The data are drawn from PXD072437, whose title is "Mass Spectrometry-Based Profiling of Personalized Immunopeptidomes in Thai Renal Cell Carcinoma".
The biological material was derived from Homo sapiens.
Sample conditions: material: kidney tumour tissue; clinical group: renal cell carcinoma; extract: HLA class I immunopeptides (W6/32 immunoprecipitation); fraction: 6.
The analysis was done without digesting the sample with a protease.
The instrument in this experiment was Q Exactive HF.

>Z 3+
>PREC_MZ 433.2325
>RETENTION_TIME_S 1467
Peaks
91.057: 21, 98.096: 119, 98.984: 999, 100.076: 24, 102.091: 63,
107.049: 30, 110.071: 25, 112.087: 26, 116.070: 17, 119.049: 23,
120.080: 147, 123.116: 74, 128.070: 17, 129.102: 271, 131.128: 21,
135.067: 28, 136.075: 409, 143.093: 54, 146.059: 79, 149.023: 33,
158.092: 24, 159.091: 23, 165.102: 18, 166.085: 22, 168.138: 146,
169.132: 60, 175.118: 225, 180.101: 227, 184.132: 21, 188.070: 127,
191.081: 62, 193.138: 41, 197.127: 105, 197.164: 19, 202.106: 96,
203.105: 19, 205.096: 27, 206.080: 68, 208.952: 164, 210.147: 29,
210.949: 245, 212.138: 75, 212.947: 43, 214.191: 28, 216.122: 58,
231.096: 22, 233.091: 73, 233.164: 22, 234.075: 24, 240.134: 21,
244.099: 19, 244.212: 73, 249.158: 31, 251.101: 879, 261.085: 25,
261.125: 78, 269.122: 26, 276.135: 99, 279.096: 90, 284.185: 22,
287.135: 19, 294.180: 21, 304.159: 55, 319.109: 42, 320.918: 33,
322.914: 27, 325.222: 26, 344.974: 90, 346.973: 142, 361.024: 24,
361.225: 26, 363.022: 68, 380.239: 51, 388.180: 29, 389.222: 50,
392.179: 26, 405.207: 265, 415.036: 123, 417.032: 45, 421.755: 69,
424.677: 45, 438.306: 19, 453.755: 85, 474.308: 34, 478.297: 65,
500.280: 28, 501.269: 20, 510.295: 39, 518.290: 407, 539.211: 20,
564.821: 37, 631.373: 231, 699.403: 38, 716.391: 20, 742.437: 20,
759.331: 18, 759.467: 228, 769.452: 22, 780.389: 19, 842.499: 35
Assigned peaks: {"y1": 175.118, "y2": 304.159, "y3": 405.207, "y3^2+": 203.105, "y4": 518.290, "y5": 631.373, "y6": 759.467, "y6^2+": 380.239, "y7^2+": 453.755, "y8^2+": 510.295, "b2": 279.096, "b3": 392.179, "b4": 539.211, "b6": 780.389, "y1-NH3": 158.092, "y2-NH3": 287.135, "y3-NH3": 388.180, "y4-H2O": 500.280, "y4-NH3": 501.269, "y6-NH3": 742.437, "y7-CH4SO": 842.499, "y7-CH4SO^2+": 421.755, "y8-CH4SO^2+": 478.297, "b2-H2O": 261.085, "b6-CH4SO": 716.391, "a2": 251.101, "internal LM(+15.99)K": 389.222, "immonium R-NH3": 112.087, "immonium Y": 136.075}
Peptide: DYLM(+15.99)KILTER
How sure: 99%
PTMs: oxidation on M4
Molecular formula: C57H96N14O18S
Calculated mass: 1296.6748 Da
Precursor mass error: +0.7 ppm
Intensity explained: 40%
Bonds covered: 8 of 9
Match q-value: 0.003